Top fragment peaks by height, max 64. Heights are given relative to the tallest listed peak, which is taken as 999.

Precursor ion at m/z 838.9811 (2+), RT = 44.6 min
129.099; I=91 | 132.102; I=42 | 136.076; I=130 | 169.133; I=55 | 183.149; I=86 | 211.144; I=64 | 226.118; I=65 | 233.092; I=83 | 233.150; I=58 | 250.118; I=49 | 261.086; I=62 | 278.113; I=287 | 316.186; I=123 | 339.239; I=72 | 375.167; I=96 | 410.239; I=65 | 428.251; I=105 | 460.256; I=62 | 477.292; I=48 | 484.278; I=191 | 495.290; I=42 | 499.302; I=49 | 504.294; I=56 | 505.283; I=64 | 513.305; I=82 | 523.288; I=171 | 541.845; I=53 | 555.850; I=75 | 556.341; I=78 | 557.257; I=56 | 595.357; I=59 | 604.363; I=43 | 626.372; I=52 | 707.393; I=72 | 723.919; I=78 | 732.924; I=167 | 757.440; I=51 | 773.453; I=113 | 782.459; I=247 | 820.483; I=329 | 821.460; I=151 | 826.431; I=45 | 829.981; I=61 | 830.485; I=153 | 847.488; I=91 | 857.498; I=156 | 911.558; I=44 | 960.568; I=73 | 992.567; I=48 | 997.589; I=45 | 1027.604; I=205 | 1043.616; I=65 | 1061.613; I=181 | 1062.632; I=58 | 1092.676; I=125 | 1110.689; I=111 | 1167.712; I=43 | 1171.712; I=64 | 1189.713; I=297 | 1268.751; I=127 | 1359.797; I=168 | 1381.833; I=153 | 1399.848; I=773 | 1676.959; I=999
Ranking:
- YNPIKTLKTNTIGTL - near certain, 99%
PTMs: none | Precursor mass error: -1.9 ppm | Explained intensity: 48% | Backbone bonds with an ion: 10 of 14 | Organism: Homo sapiens
Interpreted peaks:
y1 132.102
y2 233.150
y5 504.294
y8 847.488
y9 960.568
y10 1061.613
y11 1189.713
y11^2 595.357
y13 1399.848
y14^2 757.440
b2 278.113
b3 375.167
b7 830.485
y10-H2O 1043.616
y11-H2O 1171.712
y13-H2O 1381.833
b2-NH3 261.086
a2 250.118
precursor-H2O^2 829.981
precursor 1676.959
int PIK 339.239
imm Y 136.076

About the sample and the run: Taxonomy: Homo sapiens. Conditions of this sample: strain: C1R.B*07:02; material: B-lymphoblastoid cells; genotype: transfected with HLA-B*07:02; treatment: uninfected; extract: HLA class I peptides immunopurified with W6/32 antibody; fraction: pool 3. Digestion protocol: none (no protease). The experiment used Q Exactive as its mass spectrometer.